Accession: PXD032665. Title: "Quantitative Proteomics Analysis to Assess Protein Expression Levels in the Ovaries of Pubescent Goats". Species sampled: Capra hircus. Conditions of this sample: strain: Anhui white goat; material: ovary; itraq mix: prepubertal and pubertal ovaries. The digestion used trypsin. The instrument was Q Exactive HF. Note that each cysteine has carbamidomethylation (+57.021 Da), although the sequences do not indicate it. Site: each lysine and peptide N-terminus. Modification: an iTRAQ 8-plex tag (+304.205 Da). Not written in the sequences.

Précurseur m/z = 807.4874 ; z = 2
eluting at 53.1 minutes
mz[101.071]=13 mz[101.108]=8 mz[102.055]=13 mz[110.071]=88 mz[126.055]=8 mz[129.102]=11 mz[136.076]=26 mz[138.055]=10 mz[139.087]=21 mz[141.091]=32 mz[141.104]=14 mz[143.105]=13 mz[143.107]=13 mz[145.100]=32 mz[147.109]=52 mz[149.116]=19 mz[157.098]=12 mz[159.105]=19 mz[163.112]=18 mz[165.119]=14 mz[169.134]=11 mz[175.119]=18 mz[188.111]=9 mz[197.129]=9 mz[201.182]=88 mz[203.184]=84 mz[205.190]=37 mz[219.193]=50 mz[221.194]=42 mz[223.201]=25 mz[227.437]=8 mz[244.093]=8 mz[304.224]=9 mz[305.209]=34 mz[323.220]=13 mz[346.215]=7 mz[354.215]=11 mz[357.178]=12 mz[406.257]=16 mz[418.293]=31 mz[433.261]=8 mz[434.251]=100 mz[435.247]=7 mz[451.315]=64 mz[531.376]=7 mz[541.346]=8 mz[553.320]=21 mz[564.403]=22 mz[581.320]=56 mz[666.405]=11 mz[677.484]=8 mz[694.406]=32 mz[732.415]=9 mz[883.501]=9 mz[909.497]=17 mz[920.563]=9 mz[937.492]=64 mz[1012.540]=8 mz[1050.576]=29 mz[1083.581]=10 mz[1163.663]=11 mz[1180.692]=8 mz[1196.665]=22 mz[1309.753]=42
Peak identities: {"451.315": "y(1)", "564.403": "y(2)", "677.484": "y(3)", "920.563": "y(5)", "434.251": "b(1)", "581.320": "b(2)", "694.406": "b(3)", "937.492": "b(5)", "1050.576": "b(6)", "1163.663": "b(7)", "406.257": "a(1)", "553.320": "a(2)", "666.405": "a(3)", "909.497": "a(5)", "357.178": "LNE internal", "102.055": "immonium E"}
Proposed peptide: EFLNELLK, probability 0.95
Mods: only the fixed ones
Elemental formula: C61[13C]14H124N16[15N]2O20
Precursor error: -2.9 ppm
Backbone bonds with an ion: 6 of 7
Protein's organism: Capra hircus
Measured neutral mass: 1612.960 Da